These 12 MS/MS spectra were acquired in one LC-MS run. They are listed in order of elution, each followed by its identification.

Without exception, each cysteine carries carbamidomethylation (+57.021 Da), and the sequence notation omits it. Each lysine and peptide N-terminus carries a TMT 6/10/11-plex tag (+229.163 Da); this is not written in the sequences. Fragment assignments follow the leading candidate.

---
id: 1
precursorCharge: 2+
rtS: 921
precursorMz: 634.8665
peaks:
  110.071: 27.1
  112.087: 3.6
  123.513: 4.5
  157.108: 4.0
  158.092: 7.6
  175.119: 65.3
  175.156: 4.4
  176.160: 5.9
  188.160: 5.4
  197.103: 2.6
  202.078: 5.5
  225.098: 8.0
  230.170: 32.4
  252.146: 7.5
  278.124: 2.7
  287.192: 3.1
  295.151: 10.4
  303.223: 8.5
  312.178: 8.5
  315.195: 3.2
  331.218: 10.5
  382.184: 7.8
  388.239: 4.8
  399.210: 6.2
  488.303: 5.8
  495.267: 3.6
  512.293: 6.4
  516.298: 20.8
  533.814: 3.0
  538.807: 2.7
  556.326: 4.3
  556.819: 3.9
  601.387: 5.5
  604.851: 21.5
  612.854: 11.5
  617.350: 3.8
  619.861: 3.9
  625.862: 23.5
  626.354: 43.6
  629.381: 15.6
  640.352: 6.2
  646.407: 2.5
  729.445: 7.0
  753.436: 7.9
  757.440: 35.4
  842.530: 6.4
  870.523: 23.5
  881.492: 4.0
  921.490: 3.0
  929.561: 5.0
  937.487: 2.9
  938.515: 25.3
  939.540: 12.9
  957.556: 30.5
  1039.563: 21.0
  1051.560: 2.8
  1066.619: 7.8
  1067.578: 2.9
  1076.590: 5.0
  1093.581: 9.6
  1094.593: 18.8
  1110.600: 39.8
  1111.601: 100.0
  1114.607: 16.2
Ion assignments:
y1 +R	175.12
y2 +H	312.18
y3 +S	399.21
y4 +L	512.29
y5 +Q	640.35
y6 +L	753.44
y7 +Q	881.49
y8 +G	938.52
b1 +T	331.22
b2 +G	388.24
b3 +Q	516.30
b4 +L	629.38
b5 +Q	757.44
b6 +L	870.52
b7 +S	957.56
y1-H2O	157.11
y1-NH3	158.09
y2-NH3	295.15
y3-NH3	382.18
y4-NH3	495.27
y8-NH3	921.49
b7-H2O	939.54
b8-H2O++	538.81
a1	303.22
a3	488.30
a4	601.39
a5	729.45
a6	842.53
a7	929.56
precursor-H2O++	625.86
precursor-NH3++	626.35
int. SH-CO	197.10
int. SH	225.10
imm(H)	110.07
imm(R-NH3)	112.09
tag ion	230.17
Candidates, best first:
1) TGQLQLSHR: 0.99
Modifications: only the fixed ones
Formula: C51[13C]4H94N17[15N]O16
Mass error: -1.2 ppm
Explained intensity: 61%

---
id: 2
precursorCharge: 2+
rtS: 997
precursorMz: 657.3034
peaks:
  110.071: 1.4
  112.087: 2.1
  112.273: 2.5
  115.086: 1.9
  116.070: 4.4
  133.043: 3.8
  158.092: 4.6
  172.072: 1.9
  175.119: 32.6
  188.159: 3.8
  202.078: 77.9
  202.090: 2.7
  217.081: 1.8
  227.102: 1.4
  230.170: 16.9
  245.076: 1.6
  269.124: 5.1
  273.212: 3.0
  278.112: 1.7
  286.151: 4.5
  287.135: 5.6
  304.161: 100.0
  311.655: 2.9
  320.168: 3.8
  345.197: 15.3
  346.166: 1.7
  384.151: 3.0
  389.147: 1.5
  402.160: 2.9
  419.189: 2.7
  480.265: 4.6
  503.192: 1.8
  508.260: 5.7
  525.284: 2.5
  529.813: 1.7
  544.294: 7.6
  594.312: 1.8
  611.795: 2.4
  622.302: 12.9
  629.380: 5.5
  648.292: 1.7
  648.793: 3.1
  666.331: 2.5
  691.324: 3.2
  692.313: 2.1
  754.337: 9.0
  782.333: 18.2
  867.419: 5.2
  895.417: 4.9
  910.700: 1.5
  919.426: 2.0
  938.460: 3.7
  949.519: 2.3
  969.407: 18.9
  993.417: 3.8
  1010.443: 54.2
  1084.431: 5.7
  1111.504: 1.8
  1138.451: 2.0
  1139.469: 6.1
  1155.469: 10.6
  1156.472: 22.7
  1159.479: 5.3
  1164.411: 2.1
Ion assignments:
y1 +R	175.12
y2 +E	304.16
y3 +D	419.19
y7	969.41
b1 +D	345.20
b2 +Y	508.26
b3 +N	622.30
b4 +C	782.33
b5 +I	895.42
b6 +D	1010.44
y1-NH3	158.09
y2-H2O	286.15
y2-NH3	287.14
y3-NH3	402.16
b6-NH3	993.42
a2	480.27
a3	594.31
a4	754.34
a5	867.42
precursor-H2O++	648.29
precursor-NH3++	648.79
int. DE-CO	217.08
int. DE	245.08
int. YN	278.11
int. CID	389.15
int. NCID	503.19
imm(R-NH3)	112.09
imm(C(cam))	133.04
tag ion	230.17
Candidates, best first:
1) DYNCIDER: 0.99
Modifications: only the fixed ones
Formula: C51[13C]4H85N14[15N]O20S
Mass error: +0.1 ppm
Explained intensity: 62%

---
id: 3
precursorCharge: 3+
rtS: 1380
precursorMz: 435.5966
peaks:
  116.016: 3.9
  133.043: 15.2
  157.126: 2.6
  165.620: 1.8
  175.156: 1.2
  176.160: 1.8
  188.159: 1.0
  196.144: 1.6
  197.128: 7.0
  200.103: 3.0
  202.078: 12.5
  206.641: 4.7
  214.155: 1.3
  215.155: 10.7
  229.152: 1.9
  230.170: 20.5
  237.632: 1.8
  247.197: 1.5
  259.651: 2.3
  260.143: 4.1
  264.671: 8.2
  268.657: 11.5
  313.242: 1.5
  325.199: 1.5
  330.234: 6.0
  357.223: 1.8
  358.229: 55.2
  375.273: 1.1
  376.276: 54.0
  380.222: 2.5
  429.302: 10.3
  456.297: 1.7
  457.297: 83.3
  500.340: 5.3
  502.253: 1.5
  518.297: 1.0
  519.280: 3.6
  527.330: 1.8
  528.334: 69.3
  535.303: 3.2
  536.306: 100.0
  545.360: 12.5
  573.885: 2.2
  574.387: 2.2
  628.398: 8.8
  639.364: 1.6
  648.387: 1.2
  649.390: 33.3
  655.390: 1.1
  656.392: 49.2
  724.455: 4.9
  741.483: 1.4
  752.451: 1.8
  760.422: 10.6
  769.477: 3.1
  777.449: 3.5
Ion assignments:
y1 +K	376.28
y2 +C	536.31
y2++	268.66
y3 +L	649.39
y3++	325.20
y4 +Q	777.45
b1 +Q	358.23
b2 +V	457.30
b3 +A	528.33
b4 +Q	656.39
b5 +L	769.48
y2-H2O	518.30
y2-NH3	519.28
y2-NH3++	260.14
y4-NH3	760.42
b4-NH3	639.36
b5-NH3	752.45
a1	330.23
a2	429.30
a3	500.34
a4	628.40
a5	741.48
int. AQ	200.10
imm(C(cam))	133.04
tag ion	230.17
Candidates, best first:
1) QVAQLCK: 0.99
Modifications: only the fixed ones
Formula: C51[13C]8H103N13[15N]2O15S
Mass error: -0.6 ppm
Explained intensity: 84%
Protein match: cysteine desulfurase (EU348_16790, A0A411DQU7)

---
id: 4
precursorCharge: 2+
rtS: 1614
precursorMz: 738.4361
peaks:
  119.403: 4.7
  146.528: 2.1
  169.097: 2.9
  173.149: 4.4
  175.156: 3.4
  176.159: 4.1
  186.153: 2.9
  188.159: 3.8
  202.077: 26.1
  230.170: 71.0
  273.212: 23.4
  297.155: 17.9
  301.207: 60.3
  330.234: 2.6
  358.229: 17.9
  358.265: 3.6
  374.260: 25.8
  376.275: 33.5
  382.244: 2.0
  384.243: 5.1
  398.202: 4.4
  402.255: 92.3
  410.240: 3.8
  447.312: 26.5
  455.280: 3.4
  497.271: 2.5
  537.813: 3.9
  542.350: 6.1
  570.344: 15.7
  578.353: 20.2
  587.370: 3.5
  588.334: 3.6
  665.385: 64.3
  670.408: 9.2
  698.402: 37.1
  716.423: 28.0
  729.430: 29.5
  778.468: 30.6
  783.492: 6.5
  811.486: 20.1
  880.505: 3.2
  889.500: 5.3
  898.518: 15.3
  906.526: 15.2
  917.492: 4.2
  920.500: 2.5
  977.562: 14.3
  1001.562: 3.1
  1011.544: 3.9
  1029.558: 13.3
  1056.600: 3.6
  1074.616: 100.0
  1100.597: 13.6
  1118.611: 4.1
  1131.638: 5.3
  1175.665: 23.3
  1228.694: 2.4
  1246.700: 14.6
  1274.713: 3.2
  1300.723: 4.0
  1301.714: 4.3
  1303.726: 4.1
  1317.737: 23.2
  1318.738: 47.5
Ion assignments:
y1 +K	376.28
y2 +A	447.31
y3 +M	578.35
y4 +S	665.39
y5 +I	778.47
y6 +Q	906.53
y7 +A	977.56
y8 +P	1074.62
y8++	537.81
y9 +T	1175.67
y9++	588.33
b1 +A	301.21
b2 +T	402.26
b4 +PA	570.34
b5 +Q	698.40
b6 +I	811.49
b7 +S	898.52
b8 +M	1029.56
b9 +A	1100.60
y1-H2O	358.27
y6-NH3	889.50
y8-H2O	1056.60
b2-H2O	384.24
b7-H2O	880.51
b8-H2O	1011.54
a1	273.21
a2	374.26
a4	542.35
a5	670.41
a6	783.49
a8	1001.56
precursor-H2O++	729.43
int. PA	169.10
int. PAQ	297.16
int. TPAQ	398.20
int. PAQI	410.24
int. PAQIS	497.27
tag ion	230.17
Candidates, best first:
1) ATPAQISMAK: 0.99
Modifications: only the fixed ones
Formula: C59[13C]8H116N14[15N]2O18S
Mass error: -0.5 ppm
Explained intensity: 79%

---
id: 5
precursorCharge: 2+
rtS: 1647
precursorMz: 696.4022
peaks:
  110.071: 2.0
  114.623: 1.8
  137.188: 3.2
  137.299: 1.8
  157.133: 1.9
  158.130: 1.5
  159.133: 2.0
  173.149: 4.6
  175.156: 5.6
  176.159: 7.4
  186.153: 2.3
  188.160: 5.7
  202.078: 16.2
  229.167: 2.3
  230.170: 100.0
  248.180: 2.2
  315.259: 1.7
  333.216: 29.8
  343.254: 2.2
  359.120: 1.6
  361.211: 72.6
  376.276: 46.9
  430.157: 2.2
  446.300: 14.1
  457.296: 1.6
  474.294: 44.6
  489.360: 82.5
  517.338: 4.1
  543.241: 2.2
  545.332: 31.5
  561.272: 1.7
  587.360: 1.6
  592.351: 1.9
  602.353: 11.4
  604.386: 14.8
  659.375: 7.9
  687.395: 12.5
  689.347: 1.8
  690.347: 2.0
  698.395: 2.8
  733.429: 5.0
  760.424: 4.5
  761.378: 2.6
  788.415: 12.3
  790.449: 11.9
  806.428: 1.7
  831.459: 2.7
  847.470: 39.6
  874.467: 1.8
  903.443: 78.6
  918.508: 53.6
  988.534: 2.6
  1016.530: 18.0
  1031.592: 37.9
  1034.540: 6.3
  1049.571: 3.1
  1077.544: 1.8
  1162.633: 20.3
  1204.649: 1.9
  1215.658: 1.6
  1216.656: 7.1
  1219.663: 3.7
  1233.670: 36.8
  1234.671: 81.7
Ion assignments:
y1 +K	376.28
y2 +I	489.36
y3 +D	604.39
y4 +E	733.43
y5 +G	790.45
y6 +G	847.47
y7 +A	918.51
y8 +I	1031.59
b1 +M	361.21
b2 +I	474.29
b3 +A	545.33
b4 +G	602.35
b5 +G	659.38
b6 +E	788.42
b7 +D	903.44
b8 +I	1016.53
y3-NH3	587.36
a1	333.22
a2	446.30
a3	517.34
a6	760.42
a8	988.53
precursor-H2O++	687.40
int. GGED	359.12
tag ion	230.17
Candidates, best first:
1) MIAGGEDIK: 0.99
Modifications: only the fixed ones
Formula: C55[13C]8H108N12[15N]2O18S
Mass error: +0.2 ppm
Explained intensity: 74%

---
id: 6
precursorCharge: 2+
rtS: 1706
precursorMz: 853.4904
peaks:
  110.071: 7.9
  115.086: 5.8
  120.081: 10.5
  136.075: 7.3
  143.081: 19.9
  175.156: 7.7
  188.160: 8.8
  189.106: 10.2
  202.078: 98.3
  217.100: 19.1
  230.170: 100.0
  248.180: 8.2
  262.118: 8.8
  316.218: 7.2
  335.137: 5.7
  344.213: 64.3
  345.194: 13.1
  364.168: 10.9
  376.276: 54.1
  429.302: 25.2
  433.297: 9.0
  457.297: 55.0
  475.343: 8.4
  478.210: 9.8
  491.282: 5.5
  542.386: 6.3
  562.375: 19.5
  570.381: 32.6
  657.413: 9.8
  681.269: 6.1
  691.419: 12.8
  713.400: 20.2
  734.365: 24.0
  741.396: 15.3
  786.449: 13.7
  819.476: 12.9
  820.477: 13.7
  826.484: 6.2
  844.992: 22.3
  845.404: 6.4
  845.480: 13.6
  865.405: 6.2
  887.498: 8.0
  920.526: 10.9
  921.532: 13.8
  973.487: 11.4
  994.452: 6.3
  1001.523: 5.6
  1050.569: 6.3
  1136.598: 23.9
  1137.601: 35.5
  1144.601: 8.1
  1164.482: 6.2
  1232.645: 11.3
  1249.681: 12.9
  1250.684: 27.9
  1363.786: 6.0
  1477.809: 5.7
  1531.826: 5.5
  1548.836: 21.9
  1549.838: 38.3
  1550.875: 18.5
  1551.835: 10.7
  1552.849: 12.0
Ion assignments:
y1 +K	376.28
y2 +V	475.34
y3 +S	562.38
y4 +E	691.42
y6 +GA	819.48
y7 +T	920.53
y9 +SE	1136.60
y10 +I	1249.68
b1 +N	344.21
b2 +I	457.30
b3 +I	570.38
b4 +S	657.41
b5 +E	786.45
b6 +T	887.50
b9 +GAE	1144.60
y10-NH3	1232.65
a1	316.22
a2	429.30
a3	542.39
tag ion	230.17
Candidates, best first:
1) NIISETGAESVK: 0.99
Modifications: only the fixed ones
Formula: C68[13C]8H130N16[15N]2O25
Mass error: -0.1 ppm
Explained intensity: 44%
Protein match: GatB/YqeY domain-containing protein (EU348_19545, A0A411DSA0)

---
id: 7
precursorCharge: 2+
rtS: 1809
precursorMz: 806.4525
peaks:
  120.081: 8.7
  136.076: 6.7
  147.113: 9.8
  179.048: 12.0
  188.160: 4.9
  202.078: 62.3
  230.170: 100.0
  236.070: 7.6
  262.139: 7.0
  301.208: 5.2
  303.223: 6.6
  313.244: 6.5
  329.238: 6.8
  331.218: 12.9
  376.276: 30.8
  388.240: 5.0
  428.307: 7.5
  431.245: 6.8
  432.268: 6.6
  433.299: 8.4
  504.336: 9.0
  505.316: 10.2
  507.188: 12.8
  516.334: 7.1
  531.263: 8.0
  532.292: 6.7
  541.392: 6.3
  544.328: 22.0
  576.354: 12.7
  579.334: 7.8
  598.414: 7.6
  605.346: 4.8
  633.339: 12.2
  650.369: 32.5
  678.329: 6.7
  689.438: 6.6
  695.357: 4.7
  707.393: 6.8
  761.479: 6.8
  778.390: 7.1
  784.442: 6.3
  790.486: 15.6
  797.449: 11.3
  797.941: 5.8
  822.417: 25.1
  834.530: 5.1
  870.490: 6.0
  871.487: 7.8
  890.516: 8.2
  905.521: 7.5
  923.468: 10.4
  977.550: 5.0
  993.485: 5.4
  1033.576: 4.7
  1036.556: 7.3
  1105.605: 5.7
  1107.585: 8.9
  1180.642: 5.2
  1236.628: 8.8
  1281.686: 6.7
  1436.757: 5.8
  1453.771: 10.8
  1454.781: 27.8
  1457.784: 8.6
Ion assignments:
y1 +K	376.28
y2 +E	505.32
y3 +A	576.35
y4 +L	689.44
y5 +T	790.49
y6 +D	905.52
y7 +Q	1033.58
y8 +F	1180.64
y9 +T	1281.69
b1 +T	331.22
b2 +T	432.27
b3 +F	579.33
b4 +Q	707.39
b5 +D	822.42
b6 +T	923.47
b7 +L	1036.56
b8 +A	1107.59
b9 +E	1236.63
a1	303.22
precursor-H2O++	797.45
precursor-NH3++	797.94
imm(F)	120.08
tag ion	230.17
Candidates, best first:
1) TTFQDTLAEK: 0.99
Modifications: only the fixed ones
Formula: C66[13C]8H120N14[15N]2O23
Mass error: -1.0 ppm
Explained intensity: 44%
Protein match: Fe-S cluster assembly protein SufB (sufB, A0A1Z3W6R6)

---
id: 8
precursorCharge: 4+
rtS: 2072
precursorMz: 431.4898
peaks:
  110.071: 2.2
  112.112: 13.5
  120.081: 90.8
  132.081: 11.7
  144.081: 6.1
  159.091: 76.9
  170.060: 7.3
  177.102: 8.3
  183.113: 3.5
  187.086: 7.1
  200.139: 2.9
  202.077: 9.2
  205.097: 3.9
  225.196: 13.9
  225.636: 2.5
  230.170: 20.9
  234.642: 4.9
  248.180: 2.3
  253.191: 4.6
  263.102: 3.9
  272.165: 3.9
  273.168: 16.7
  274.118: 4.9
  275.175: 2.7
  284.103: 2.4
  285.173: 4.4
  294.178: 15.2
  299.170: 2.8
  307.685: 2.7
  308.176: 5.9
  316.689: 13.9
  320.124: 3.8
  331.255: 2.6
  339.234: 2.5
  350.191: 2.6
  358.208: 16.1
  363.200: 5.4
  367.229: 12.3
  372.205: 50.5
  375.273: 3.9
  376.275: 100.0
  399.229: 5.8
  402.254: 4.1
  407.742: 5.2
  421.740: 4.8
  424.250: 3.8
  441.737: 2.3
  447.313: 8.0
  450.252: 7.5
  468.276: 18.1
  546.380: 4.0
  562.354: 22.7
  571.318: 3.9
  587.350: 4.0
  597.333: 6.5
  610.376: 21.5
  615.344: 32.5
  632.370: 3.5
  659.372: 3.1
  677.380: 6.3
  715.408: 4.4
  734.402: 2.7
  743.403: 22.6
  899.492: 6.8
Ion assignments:
y1 +K	376.28
y2 +W	562.35
y3 +D	677.38
b1 +H	367.23
b2 +T	468.28
b2++	234.64
b3 +F	615.34
b3++	308.18
b4 +Q	743.40
b4++	372.21
b5++ +V	421.74
b6 +G	899.49
b6++	450.25
y2-NH3++	273.17
y3-H2O	659.37
b2-H2O++	225.64
b3-H2O	597.33
b3-H2O++	299.17
b4-H2O++	363.20
b6-NH3++	441.74
a1	339.23
a3	587.35
a4	715.41
int. GF-CO	177.10
int. GF	205.10
int. FD	263.10
int. GFD	320.12
imm(H)	110.07
imm(F)	120.08
imm(W)	159.09
tag ion	230.17
Candidates, best first:
1) HTFQVGFDWK: 0.99
Modifications: only the fixed ones
Formula: C77[13C]8H121N17[15N]2O19
Mass error: +0.3 ppm
Explained intensity: 72%
Protein match: TonB-dependent siderophore receptor (EU348_12360, A0A411DNI3)

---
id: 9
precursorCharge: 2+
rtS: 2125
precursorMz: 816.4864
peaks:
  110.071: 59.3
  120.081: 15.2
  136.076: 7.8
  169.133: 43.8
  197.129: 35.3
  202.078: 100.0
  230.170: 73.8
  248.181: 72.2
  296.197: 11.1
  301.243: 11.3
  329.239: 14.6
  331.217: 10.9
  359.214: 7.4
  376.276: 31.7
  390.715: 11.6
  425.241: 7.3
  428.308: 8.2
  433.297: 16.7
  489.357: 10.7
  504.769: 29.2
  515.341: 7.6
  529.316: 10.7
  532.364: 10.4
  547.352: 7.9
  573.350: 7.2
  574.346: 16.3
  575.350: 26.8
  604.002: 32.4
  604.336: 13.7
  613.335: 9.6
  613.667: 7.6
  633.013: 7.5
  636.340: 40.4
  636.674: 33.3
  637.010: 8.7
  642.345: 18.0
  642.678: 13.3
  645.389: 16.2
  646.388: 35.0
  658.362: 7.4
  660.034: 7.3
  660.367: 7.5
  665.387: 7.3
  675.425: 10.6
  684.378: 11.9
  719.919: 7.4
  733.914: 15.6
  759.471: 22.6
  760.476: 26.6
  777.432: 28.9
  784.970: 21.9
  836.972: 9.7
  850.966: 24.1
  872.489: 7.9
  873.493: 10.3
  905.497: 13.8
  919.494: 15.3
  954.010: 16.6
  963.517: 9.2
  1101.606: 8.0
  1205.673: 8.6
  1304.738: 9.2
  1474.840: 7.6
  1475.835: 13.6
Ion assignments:
y1 +K	376.28
y2 +G	433.30
y3 +V	532.36
y5 +VE	760.48
b1 +V	329.24
b2 +V	428.31
b3 +S	515.34
b6 +LED	872.49
a1	301.24
tag ion	230.17
Candidates, best first:
1) VVSLEDVEVGK: 0.90
Modifications: only the fixed ones
Formula: C67[13C]8H128N14[15N]2O23
Mass error: +2.2 ppm
Explained intensity: 17%
Protein match: GH3 auxin-responsive promoter family protein (EU348_19535, A0A411DS96)

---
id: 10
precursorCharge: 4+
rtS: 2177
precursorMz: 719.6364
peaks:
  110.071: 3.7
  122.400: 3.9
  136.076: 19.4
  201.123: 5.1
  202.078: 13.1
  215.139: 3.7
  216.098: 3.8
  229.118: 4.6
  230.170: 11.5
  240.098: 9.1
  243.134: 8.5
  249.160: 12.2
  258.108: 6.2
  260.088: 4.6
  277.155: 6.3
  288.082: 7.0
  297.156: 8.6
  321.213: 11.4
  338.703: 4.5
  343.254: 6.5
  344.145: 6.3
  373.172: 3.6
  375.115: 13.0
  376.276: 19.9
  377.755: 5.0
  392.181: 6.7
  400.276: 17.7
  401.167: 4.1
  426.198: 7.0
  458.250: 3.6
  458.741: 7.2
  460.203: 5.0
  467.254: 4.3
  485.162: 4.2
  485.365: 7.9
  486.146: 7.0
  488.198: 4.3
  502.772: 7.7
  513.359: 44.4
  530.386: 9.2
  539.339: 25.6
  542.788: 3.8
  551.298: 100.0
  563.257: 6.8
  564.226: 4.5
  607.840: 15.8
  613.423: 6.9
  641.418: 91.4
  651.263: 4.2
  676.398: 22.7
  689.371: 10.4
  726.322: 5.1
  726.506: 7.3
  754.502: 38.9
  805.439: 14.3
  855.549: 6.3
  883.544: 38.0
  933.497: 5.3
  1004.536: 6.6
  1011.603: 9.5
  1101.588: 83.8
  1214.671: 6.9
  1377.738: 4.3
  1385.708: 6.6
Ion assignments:
y1 +K	376.28
y2 +Y	539.34
y3 +H	676.40
y3++	338.70
y4 +E	805.44
y5 +Q	933.50
y5++	467.25
y6 +A	1004.54
y6++	502.77
y7 +P	1101.59
y7++	551.30
y8 +I	1214.67
y8++	607.84
y9 +Y	1377.74
y9++	689.37
b1 +L	343.25
b2 +G	400.28
b3 +I	513.36
b4 +Q	641.42
b5 +L	754.50
b6 +E	883.54
b7 +Q	1011.60
b11	1385.71
y5-H2O++	458.25
y5-NH3++	458.74
y7-NH3++	542.79
a3	485.37
a4	613.42
a5	726.51
a6	855.55
int. DI-CO	201.12
int. LE-CO	215.14
int. QS	216.10
int. DI	229.12
int. EQ-H2O	240.10
int. LE	243.13
int. IY-CO	249.16
int. EQ	258.11
int. SGD	260.09
int. IY	277.16
int. GDD	288.08
int. PAQ	297.16
int. DDI	344.15
int. SGDD	375.12
int. DIY	392.18
int. GDDI	401.17
int. PAQE	426.20
int. PAQEH	563.26
int. PAQEHY	726.32
imm(H)	110.07
imm(Y)	136.08
tag ion	230.17
Candidates, best first:
1) LGIQLEQSGDDIYIPAQEHYK: 0.99
Modifications: only the fixed ones
Formula: C124[13C]8H205N29[15N]2O40
Mass error: -0.1 ppm
Explained intensity: 91%
Protein match: UDP-N-acetylglucosamine 1-carboxyvinyltransferase (murA, A0A1Z3W4A5)

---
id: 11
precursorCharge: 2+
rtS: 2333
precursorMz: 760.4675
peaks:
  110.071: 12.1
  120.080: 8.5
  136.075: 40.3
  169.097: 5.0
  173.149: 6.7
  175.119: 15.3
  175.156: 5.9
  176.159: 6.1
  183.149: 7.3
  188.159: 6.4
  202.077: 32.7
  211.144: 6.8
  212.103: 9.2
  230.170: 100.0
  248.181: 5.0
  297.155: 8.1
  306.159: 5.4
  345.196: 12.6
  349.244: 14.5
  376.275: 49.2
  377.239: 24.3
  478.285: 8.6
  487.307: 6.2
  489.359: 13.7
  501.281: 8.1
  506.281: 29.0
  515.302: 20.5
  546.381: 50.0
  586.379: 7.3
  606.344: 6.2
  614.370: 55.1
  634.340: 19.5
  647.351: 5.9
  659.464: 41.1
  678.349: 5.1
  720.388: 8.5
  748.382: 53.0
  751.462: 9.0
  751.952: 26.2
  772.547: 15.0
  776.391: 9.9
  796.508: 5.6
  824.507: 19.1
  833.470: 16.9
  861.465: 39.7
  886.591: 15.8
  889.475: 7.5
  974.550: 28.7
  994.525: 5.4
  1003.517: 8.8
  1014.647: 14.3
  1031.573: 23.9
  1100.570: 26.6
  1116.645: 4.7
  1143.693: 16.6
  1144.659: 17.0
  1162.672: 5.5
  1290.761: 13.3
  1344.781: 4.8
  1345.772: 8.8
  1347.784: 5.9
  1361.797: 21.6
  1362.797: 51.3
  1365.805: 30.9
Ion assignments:
y1 +K	376.28
y2 +L	489.36
y3 +G	546.38
y4 +L	659.46
y5 +I	772.55
y6 +N	886.59
y7 +Q	1014.65
y8 +E	1143.69
b1 +F	377.24
b2 +E	506.28
b3 +Q	634.34
b4 +N	748.38
b5 +I	861.47
b6 +L	974.55
b7 +G	1031.57
b8 +L	1144.66
a1	349.24
a2	478.29
a3	606.34
a4	720.39
a5	833.47
precursor-H2O++	751.46
precursor-NH3++	751.95
imm(F)	120.08
tag ion	230.17
Candidates, best first:
1) FEQNILGLK: 0.99
Modifications: only the fixed ones
Formula: C65[13C]8H120N14[15N]2O18
Mass error: +1.9 ppm
Explained intensity: 55%

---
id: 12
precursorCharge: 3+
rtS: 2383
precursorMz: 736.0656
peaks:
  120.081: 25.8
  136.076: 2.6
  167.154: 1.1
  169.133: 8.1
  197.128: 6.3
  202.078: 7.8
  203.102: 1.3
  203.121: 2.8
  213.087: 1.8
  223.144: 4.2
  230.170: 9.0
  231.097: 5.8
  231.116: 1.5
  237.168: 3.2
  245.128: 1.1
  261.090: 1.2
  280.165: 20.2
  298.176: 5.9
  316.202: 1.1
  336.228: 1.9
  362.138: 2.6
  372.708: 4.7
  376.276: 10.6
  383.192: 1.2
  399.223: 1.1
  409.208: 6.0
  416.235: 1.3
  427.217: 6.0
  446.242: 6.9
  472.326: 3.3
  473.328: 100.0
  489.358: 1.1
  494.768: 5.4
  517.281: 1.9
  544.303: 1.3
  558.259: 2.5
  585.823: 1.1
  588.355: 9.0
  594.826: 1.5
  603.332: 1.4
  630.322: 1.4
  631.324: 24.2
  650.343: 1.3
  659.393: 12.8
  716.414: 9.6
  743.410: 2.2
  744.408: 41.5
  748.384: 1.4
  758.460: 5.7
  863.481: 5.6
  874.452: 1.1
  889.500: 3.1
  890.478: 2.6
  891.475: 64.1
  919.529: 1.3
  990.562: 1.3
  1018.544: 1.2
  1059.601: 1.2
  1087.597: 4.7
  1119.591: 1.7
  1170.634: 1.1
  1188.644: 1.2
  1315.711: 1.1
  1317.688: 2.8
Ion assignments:
y1 +K	376.28
y2 +P	473.33
y2++	237.17
y3 +D	588.36
y4 +A	659.39
y5 +V	758.46
y6 +M	889.50
y7 +E	1018.54
y8 +T	1119.59
y10 +PV	1315.71
b2 +GE	416.24
b3 +T	517.28
b4 +N	631.32
b5 +I	744.41
b6 +F	891.48
b8 +PV	1087.60
b9 +T	1188.64
b10 +E	1317.69
b6-NH3	874.45
b9-H2O	1170.63
a4	603.33
a5	716.41
a6	863.48
a8	1059.60
int. PV-CO	169.13
int. PV	197.13
int. ET-CO	203.10
int. MV-CO	203.12
int. DP	213.09
int. ET	231.10
int. MV	231.12
int. FP	245.13
int. EM	261.09
int. PVT-H2O	280.17
int. PVT	298.18
int. TEM	362.14
int. VADP	383.19
int. PVTE	427.22
int. PVTEM	558.26
imm(F)	120.08
tag ion	230.17
Candidates, best first:
1) GETNIFPVTEMVADPK: 0.99
Modifications: only the fixed ones
Formula: C93[13C]8H162N20[15N]2O30S
Mass error: -0.3 ppm
Explained intensity: 87%
Protein match: N5-carboxyaminoimidazole ribonucleotide synthase (purK, A0AAD0YS63)

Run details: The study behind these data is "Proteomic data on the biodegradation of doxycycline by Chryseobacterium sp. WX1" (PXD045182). Taxonomy: Chryseobacterium sp. P567. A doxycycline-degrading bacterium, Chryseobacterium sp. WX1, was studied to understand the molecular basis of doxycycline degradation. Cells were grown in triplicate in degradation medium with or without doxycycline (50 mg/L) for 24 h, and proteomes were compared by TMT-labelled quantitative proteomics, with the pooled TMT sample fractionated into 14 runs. Experimental condition: strain: WX1; material: cells; time: 24 h; medium: doxycycline degradation medium. The protease used was trypsin. Setup: Orbitrap Exploris 480, HCD.